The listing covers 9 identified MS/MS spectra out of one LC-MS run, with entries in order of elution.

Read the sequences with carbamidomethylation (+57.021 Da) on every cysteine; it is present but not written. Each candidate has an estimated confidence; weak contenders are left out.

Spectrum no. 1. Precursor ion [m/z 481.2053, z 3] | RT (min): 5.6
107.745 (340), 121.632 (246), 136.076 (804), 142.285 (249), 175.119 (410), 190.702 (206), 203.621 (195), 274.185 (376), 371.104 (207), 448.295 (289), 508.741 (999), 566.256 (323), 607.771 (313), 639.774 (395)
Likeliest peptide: YM[+15.9949]DTRPDEQDR (90%)
Chemical formula: C57H88N18O24S
Explained intensity: 61%
Protein: Elongation factor 2 (ASPBRDRAFT_400991, A0A1L9UWY7)
Protein positions: 44-54
Order not shown by the fragments: T4-D10
Explained peaks: [(175.119, "y_1"), (508.741, "y_8++"), (566.256, "y_9++"), (639.774, "y_10++"), (607.771, "y_10-CH4SO++"), (136.076, "Imm-Y")]

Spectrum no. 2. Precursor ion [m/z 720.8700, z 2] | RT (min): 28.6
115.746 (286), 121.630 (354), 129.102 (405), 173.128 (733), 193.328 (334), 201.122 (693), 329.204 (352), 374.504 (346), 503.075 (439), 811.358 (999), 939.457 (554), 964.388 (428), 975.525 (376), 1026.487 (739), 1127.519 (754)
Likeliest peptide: SILTSKGEDSFTR (90%)
Chemical formula: C61H101N17O23
Explained intensity: 57%
Protein: Metallo-beta-lactamase domain-containing protein (ASPBRDRAFT_121836, A0A1L9UQM5)
Protein positions: 142-154
Order not shown by the fragments: S1-I2, G7-R13
Explained peaks: [(811.358, "y_7"), (939.457, "y_8"), (1026.487, "y_9"), (1127.519, "y_10"), (201.122, "b_2"), (173.128, "a_2")]

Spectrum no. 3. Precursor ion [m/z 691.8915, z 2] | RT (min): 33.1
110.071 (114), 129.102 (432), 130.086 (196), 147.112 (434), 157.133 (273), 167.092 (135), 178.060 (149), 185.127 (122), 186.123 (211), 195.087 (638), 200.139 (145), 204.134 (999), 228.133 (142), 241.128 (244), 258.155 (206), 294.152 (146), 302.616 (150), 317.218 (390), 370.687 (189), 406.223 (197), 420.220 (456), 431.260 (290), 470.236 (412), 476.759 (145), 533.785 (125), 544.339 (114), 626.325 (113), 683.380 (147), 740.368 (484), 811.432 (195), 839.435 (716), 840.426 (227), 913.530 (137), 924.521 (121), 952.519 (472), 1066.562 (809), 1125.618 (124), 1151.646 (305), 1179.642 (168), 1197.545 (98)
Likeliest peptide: TRPDGVNVINIGK (99%)
Chemical formula: C59H103N19O19
Explained intensity: 77%
Protein: Small ribosomal subunit protein uS2 (RPS0, A0A1L9UW38)
Protein positions: 43-55
Order not shown by the fragments: T1-R2, P3-D4, G5-V6
Explained peaks: [(147.112, "y_1"), (204.134, "y_2"), (317.218, "y_3"), (431.260, "y_4"), (544.339, "y_5"), (1125.618, "y_11"), (258.155, "b_2"), (470.236, "b_4"), (626.325, "b_6"), (740.368, "b_7"), (370.687, "b_7++"), (839.435, "b_8"), (420.220, "b_8++"), (952.519, "b_9"), (476.759, "b_9++"), (1066.562, "b_10"), (533.785, "b_10++"), (1179.642, "b_11"), (129.102, "y_1-H2O"), (130.086, "y_1-NH3"), (186.123, "y_2-H2O"), (241.128, "b_2-NH3"), (924.521, "a_9"), (1151.646, "a_11"), (683.380, "precursor-NH3++"), (200.139, "int IN-CO"), (228.133, "int IN")]

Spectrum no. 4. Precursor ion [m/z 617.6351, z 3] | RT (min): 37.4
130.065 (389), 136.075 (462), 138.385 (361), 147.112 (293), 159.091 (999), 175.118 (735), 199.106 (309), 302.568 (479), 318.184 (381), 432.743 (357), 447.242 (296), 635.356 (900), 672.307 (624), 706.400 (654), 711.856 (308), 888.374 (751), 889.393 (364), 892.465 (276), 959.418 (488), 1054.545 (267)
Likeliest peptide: LRHLDAWATDYNGYR (90%)
Chemical formula: C83H119N25O24
Explained intensity: 65%
Protein: Jacalin-type lectin domain-containing protein (ASPBRDRAFT_59581, A0A1L9U538)
Protein positions: 29-43
Order not shown by the fragments: L1-D5, T9-D10, Y11-Y14
Explained peaks: [(175.118, "y_1"), (672.307, "y_5"), (888.374, "y_7"), (959.418, "y_8"), (635.356, "b_5"), (318.184, "b_5++"), (706.400, "b_6"), (892.465, "b_7"), (136.075, "Imm-Y"), (159.091, "Imm-W")]

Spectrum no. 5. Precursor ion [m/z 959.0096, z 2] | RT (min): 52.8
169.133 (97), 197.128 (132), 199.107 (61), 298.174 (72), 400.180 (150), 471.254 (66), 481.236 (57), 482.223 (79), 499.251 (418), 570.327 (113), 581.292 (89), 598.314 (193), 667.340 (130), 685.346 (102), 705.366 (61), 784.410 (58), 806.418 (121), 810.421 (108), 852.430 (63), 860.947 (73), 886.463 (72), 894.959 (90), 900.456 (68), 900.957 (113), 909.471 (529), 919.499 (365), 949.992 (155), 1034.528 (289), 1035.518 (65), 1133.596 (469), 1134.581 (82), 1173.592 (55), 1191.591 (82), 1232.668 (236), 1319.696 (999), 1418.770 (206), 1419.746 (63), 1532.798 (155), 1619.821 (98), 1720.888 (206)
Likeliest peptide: VPTSNVSVVDLTCRLEK (99%)
Chemical formula: C81H141N23O28S
Explained intensity: 91%
Protein: Glyceraldehyde-3-phosphate dehydrogenase (ASPBRDRAFT_196232, A0A1L9UKG1)
Protein positions: 234-250
Order not shown by the fragments: C13-K17
Explained peaks: [(705.366, "y_5"), (806.418, "y_6"), (919.499, "y_7"), (1034.528, "y_8"), (1133.596, "y_9"), (1232.668, "y_10"), (1319.696, "y_11"), (1418.770, "y_12"), (1532.798, "y_13"), (1619.821, "y_14"), (810.421, "y_14++"), (1720.888, "y_15"), (860.947, "y_15++"), (909.471, "y_16++"), (197.128, "b_2"), (298.174, "b_3"), (499.251, "b_5"), (598.314, "b_6"), (685.346, "b_7"), (784.410, "b_8"), (852.430, "y_15-NH3++"), (900.456, "y_16-H2O++"), (900.957, "y_16-NH3++"), (481.236, "b_5-H2O"), (482.223, "b_5-NH3"), (581.292, "b_6-NH3"), (667.340, "b_7-H2O"), (169.133, "a_2"), (471.254, "a_5"), (949.992, "precursor-H2O++"), (199.107, "int PT"), (400.180, "int PTSN")]

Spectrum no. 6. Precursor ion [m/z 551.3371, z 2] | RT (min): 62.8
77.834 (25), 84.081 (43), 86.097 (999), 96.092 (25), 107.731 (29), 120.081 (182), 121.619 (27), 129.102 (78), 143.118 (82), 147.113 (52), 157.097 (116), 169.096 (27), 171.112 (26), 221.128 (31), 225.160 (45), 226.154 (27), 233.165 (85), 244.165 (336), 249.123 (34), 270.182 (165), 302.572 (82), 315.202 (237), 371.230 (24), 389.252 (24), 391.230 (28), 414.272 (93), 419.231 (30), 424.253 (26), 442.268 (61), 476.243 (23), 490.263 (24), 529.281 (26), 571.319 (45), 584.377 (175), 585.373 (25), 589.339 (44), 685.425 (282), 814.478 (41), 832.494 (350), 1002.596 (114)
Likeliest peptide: VGIFTGLVAPK (99%)
Chemical formula: C53H88N12O13
Explained intensity: 85%
Protein: Probable endonuclease LCL3 (ASPBRDRAFT_124683, A0A1L9ULF2)
Protein positions: 304-314
Order not shown by the fragments: G6-L7
Explained peaks: [(147.113, "y_1"), (244.165, "y_2"), (315.202, "y_3"), (414.272, "y_4"), (584.377, "y_6"), (685.425, "y_7"), (832.494, "y_8"), (1002.596, "y_10"), (157.097, "b_2"), (270.182, "b_3"), (226.154, "y_2-H2O"), (814.478, "y_8-H2O"), (129.102, "a_2"), (143.118, "int GI-CO"), (169.096, "int AP"), (171.112, "int GI"), (221.128, "int FT-CO"), (249.123, "int FT"), (371.230, "int TGLV"), (419.231, "int GIFT"), (84.081, "Imm-K-NH3"), (86.097, "Imm-L/I"), (120.081, "Imm-F")]

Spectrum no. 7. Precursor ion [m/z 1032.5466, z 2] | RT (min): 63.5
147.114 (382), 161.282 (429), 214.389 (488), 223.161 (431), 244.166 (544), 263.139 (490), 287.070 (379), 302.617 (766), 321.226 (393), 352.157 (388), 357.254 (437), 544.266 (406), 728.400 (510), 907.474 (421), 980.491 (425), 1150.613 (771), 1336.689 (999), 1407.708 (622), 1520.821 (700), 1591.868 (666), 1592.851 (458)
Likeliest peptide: SSAQVALAWGINEGHSVLPK (90%)
Chemical formula: C92H146N26O28
Explained intensity: 49%
Protein: D-xylose reductase [NAD(P)H] (ASPBRDRAFT_174976, A0A1L9UR43)
Protein positions: 238-257
Order not shown by the fragments: S1-V5, L7-A8, G10-V17
Explained peaks: [(147.114, "y_1"), (244.166, "y_2"), (357.254, "y_3"), (1150.613, "y_11"), (1336.689, "y_12"), (1520.821, "y_14"), (1591.868, "y_15"), (544.266, "b_6"), (728.400, "b_8")]

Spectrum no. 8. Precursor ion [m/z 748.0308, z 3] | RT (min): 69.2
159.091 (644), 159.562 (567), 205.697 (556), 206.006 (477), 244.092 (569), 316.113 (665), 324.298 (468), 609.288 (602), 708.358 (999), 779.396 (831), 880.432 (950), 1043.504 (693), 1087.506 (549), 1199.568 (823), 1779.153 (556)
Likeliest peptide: ENVNDRWTLAYTAVGEEFK (90%)
Chemical formula: C100H148N26O33
Explained intensity: 68%
Protein: Enoyl reductase (ER) domain-containing protein (ASPBRDRAFT_45465, A0A1L9UES5)
Protein positions: 259-277
Order not shown by the fragments: E1-N2, V3-A10, G15-K19
Explained peaks: [(609.288, "y_5"), (708.358, "y_6"), (779.396, "y_7"), (880.432, "y_8"), (1043.504, "y_9"), (244.092, "b_2"), (1199.568, "b_10"), (316.113, "int GEE"), (159.091, "Imm-W")]

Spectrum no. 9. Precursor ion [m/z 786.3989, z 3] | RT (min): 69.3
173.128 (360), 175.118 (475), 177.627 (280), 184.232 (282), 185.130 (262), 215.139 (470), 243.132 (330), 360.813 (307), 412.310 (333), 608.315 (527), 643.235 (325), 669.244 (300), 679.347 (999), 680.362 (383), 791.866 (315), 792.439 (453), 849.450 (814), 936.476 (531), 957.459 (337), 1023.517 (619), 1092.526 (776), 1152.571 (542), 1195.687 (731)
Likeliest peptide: KVYMVDDIAGIESSGLAQAYAR (90%)
Chemical formula: C103H165N27O34S
Explained intensity: 61%
Protein: MGS-like domain-containing protein (ASPBRDRAFT_44222, A0A1L9UI06)
Protein positions: 283-304
Order not shown by the fragments: K1-G10, Q18-A21
Explained peaks: [(175.118, "y_1"), (608.315, "y_5"), (679.347, "y_6"), (792.439, "y_7"), (849.450, "y_8"), (936.476, "y_9"), (1023.517, "y_10"), (1152.571, "y_11"), (1092.526, "b_10"), (215.139, "int IE-CO"), (243.132, "int IE")]

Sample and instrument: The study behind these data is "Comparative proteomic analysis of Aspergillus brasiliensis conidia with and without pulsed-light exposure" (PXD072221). organism=Aspergillus brasiliensis CBS 101740. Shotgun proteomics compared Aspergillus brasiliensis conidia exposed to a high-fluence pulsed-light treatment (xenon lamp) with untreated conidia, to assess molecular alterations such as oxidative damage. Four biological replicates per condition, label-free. Digested with trypsin. Acquisition instrument: Q Exactive HF.